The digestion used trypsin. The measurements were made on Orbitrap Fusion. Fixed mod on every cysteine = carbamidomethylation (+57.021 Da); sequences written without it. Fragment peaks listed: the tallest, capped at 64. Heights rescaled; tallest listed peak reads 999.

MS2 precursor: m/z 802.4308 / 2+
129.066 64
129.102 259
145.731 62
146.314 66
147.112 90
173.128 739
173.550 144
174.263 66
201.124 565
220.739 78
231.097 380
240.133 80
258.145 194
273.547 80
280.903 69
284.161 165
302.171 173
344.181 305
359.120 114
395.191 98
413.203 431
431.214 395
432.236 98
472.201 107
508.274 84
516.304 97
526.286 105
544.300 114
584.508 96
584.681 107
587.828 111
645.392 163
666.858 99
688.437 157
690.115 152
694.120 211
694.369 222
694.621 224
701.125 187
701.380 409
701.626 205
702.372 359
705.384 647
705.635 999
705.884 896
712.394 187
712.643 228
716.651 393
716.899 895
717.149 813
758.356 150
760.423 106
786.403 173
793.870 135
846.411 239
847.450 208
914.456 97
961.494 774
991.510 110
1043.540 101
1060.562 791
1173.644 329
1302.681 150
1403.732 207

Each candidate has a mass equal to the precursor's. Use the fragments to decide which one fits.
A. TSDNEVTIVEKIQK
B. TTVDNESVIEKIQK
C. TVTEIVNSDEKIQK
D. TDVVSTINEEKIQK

Result: C, TVTEIVNSDEKIQK. In terms of matched b and y ions, the counts are 2 for A, 5 for B, 14 for C and 2 for D.

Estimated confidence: very high, 99%
Peak assignments:
  129.102 y(1)-H2O
  147.112 y(1)
  173.128 a(2)
  201.124 b(2)
  258.145 y(2)-NH3
  284.161 b(3)-H2O
  302.171 b(3)
  344.181 int(TEI)
  413.203 b(4)-H2O
  431.214 b(4)
  516.304 a(5)
  526.286 b(5)-H2O
  544.300 b(5)
  645.392 y(5)
  702.372 y(12)++
  760.423 y(6)
  847.450 y(7)
  961.494 y(8)
  1043.540 y(9)-NH3
  1060.562 y(9)
  1173.644 y(10)
  1302.681 y(11)
  1403.732 y(12)